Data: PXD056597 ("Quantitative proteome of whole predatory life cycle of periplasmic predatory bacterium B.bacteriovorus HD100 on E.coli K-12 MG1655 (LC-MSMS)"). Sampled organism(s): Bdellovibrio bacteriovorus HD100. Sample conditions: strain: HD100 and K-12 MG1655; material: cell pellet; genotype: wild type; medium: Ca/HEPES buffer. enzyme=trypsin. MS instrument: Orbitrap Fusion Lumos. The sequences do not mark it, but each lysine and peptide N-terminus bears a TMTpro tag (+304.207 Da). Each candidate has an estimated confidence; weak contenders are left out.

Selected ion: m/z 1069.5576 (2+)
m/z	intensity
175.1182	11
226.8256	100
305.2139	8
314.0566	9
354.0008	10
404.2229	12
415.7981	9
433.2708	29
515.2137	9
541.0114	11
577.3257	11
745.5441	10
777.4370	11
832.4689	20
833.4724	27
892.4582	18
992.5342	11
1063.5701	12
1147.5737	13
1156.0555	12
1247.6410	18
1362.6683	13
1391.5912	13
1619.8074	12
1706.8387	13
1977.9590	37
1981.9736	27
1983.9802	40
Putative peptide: QSGSLDVAEDMLALASAR
Conf.: 0.90
Calculated monoisotopic mass: 2137.1010 Da; Precursor error: -0.2 ppm; Bond coverage: 8 of 17; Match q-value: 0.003; Protein match: Uncharacterized protein (Bd0075, Q6MRK3); Position in protein: 911-928; Protein's organism: Bdellovibrio bacteriovorus; Stretches of unproven order: S2-G3, S4-L5, A8-D10, M11-L14, A15-A17
Ion assignments: 175.12 y1, 305.21 whole tag, 404.22 y4, 433.27 b1, 577.33 b3, 777.44 b5, 832.47 y8, 892.46 b6, 1147.57 y11